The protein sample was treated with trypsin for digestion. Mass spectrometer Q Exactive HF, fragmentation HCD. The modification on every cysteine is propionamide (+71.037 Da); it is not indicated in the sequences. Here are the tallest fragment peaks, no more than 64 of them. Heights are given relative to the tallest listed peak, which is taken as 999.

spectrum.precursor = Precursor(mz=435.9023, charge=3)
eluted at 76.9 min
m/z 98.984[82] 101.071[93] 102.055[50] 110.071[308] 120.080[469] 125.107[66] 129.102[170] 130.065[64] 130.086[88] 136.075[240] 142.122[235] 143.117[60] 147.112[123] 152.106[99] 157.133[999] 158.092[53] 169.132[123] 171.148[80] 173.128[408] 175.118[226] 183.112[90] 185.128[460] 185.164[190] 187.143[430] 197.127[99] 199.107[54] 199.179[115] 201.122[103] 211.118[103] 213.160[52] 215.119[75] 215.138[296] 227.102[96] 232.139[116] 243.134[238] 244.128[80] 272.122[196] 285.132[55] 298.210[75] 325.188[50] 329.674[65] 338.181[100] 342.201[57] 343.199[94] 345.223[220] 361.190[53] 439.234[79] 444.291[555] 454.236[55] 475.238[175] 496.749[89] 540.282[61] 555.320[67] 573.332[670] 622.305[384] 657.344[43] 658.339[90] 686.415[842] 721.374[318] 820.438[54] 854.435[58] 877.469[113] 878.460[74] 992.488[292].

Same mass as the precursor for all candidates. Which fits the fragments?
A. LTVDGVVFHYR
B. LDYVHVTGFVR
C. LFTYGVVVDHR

(A)
The number of matched b and y ions is 12 for A, 1 for B and 1 for C.

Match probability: 0.99
Matched peaks:
immonium H	110.071
immonium F	120.080
immonium Y	136.075
y1-17	158.092
y1	175.118
a2	187.143
b2-18	197.127
b2	215.138
internal-VDG	272.122
y2	338.181
y5^2	361.190
y7^2	439.234
y3	475.238
y8^2	496.749
y4	622.305
y5	721.374
y6	820.438
y7	877.469
y8	992.488